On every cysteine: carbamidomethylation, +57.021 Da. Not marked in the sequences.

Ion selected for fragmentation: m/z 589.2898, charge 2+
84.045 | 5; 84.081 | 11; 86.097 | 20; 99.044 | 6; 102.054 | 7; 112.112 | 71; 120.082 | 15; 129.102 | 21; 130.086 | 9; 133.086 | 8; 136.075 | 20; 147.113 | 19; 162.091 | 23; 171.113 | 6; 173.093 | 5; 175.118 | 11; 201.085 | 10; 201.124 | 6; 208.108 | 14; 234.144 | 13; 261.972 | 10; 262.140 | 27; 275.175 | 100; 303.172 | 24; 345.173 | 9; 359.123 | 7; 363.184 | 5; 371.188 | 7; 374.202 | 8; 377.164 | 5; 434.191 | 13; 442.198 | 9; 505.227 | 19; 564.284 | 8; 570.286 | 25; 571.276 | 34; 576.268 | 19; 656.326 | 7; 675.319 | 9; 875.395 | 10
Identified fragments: y1 at 147.113 | y2 at 262.140 | y3 at 377.164 | y4 at 434.191 | y5 at 505.227 | y6 at 576.268 | y7 at 675.319 | y9 at 875.395 | b2 at 303.172 | b3 at 374.202 | y1-H2O at 129.102 | y1-NH3 at 130.086 | a1 at 162.091 | a2 at 275.175 | internal VA at 171.113 | internal AE-CO at 173.093 | internal AE at 201.085 | internal AGDD at 359.123 | immonium E-H2O at 84.045 | immonium K-NH3 at 84.081 | immonium L/I at 86.097 | immonium E at 102.054 | immonium Y at 136.075
Match: (+26.02)-YLAEVAAGDDK [85%]
Modifications: an acetaldehyde adduct on the N-terminus | Calculated monoisotopic mass: 1176.5663 Da | Intensity explained: 60% | Cleavages seen: 9 of 10 | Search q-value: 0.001 | Source protein: 14-3-3 protein zeta/delta (Ywhaz, P63101) | Location: 128-138 | Organism: Mus musculus | Observed mass: 1176.565 Da | Order not shown by the fragments: Y1-L2

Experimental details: Source species: Mus musculus. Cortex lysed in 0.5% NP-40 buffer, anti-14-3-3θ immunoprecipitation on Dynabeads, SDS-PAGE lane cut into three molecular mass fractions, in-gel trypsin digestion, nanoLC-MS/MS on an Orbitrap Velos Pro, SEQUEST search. Digested with trypsin. Fragmentation by HCD; spectra measured on LTQ Orbitrap Velos.